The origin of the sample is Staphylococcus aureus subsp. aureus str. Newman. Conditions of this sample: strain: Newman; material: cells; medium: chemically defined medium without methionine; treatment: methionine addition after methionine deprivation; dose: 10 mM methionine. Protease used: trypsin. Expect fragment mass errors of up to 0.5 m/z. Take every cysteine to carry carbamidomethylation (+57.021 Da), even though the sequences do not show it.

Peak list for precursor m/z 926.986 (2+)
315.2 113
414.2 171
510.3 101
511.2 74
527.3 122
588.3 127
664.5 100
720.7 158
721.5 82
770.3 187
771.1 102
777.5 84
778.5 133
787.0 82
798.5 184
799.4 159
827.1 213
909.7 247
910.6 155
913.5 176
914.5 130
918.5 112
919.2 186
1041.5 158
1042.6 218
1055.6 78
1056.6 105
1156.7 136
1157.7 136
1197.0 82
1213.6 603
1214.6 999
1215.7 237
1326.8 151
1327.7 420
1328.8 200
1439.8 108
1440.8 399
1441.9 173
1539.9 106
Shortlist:
  NSLVLIGDKDSNYTSVK	confident, 99%
Molecular formula: C80H133N21O29
Calculated monoisotopic mass: 1851.9578 Da
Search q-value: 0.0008
Observed mass: 1851.957 Da
Identified fragments:
  798.5 y7
  913.5 y8
  1041.5 y9
  1156.7 y10
  1213.6 y11
  1326.8 y12
  1439.8 y13
  720.7 y13^2
  770.3 y14^2
  315.2 b3
  414.2 b4
  527.3 b5
  1055.6 b10
  510.3 b5-NH3
  914.5 y8 M+1